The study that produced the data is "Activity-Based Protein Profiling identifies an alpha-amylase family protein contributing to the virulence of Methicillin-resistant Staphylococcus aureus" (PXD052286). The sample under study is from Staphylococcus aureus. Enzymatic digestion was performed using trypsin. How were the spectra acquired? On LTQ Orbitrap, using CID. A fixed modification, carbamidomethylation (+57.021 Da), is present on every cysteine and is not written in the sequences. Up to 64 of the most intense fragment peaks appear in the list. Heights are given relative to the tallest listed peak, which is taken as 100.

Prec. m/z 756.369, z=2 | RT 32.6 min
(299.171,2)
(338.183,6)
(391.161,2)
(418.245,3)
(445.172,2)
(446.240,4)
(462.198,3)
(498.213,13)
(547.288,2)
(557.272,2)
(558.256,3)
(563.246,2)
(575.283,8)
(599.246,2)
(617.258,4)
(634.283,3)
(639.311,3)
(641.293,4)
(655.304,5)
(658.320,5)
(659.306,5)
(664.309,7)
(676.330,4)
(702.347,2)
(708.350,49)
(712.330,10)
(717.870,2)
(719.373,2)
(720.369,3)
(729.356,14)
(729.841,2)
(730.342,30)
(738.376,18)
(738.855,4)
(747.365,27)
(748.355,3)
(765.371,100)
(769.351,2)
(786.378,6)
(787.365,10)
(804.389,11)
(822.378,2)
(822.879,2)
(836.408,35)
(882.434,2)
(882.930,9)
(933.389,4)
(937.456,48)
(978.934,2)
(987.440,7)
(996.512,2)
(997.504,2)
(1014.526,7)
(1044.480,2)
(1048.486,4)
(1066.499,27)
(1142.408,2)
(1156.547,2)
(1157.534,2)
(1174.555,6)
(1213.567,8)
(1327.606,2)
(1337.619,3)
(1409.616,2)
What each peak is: 338.18 -> y2 +YR, 498.21 -> y3 +C, 708.35 -> y5 +PL, 765.37 -> y6 +G, 836.41 -> y7 +A, 937.46 -> y8 +T, 1066.50 -> y9 +E, 1213.57 -> y10 +F, 1327.61 -> y11 +N, 664.31 -> y11++, 299.17 -> b3 +IAN, 446.24 -> b4 +F, 575.28 -> b5 +E, 676.33 -> b6 +T, 747.37 -> b7 +A, 804.39 -> b8 +G, 1014.53 -> b10 +PL, 1174.56 -> b11 +C, 1337.62 -> b12 +Y, 1048.49 -> y9-H2O, 655.30 -> y11-H2O++, 557.27 -> b5-H2O, 558.26 -> b5-NH3, 658.32 -> b6-H2O, 659.31 -> b6-NH3, 729.36 -> b7-H2O, 730.34 -> b7-NH3, 786.38 -> b8-H2O, 787.37 -> b8-NH3, 996.51 -> b10-H2O, 997.50 -> b10-NH3, 1156.55 -> b11-H2O, 1157.53 -> b11-NH3, 418.25 -> a4, 547.29 -> a5, 719.37 -> a7, 391.16 -> internal-NFE, 462.20 -> internal-ANFE
Interpretation: IANFETAGPLCYR, confident
Mods: only the fixed ones | Calculated mass: 1510.7238 Da | Protein: Probable manganese-dependent inorganic pyrophosphatase (ppaC, P65752) | Order not shown by the fragments: I1-A2, P9-L10